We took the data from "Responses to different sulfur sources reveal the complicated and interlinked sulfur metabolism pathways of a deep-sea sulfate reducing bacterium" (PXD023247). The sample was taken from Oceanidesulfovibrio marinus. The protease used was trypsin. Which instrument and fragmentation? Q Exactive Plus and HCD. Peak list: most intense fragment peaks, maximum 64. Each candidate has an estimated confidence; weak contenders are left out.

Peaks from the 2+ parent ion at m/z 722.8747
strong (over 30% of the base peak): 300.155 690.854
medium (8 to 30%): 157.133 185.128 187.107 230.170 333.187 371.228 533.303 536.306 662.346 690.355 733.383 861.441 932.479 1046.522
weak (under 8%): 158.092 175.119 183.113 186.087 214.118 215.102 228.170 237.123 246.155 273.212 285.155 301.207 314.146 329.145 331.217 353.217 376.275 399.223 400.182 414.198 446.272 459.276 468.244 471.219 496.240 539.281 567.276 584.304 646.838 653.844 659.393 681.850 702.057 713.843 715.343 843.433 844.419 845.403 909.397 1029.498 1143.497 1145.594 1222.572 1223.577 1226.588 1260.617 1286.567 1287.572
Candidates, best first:
  LADVNAQAESISAR [99%]
Modifications: none | Calculated mass: 1443.7318 Da | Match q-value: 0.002 | Source protein: P-type Zn(2+) transporter (E8L03_08685, A0ABX6NEG3) | Protein positions: 514-527 | Organism: Oceanidesulfovibrio marinus | Observed mass: 1443.735 Da | Order not fixed by the main ion series: L1-A2
Peak annotations:
- a2, 157.133
- y1-NH3, 158.092
- y1, 175.119
- b2, 185.128
- NA internal, 186.087
- DV-CO internal, 187.107
- VN internal, 214.118
- DV internal, 215.102
- y2, 246.155
- VNA internal, 285.155
- b3, 300.155
- NAQ internal, 314.146
- DVN internal, 329.145
- y3, 333.187
- a4, 371.228
- b4, 399.223
- ADVN internal, 400.182
- y4, 446.272
- b5-NH3, 496.240
- y5, 533.303
- b6-NH3, 567.276
- b6, 584.304
- y6, 662.346
- y7, 733.383
- y8-H2O, 843.433
- y8-NH3, 844.419
- y8, 861.441
- y9, 932.479
- y10-NH3, 1029.498
- y10, 1046.522
- y11, 1145.594
- y12, 1260.617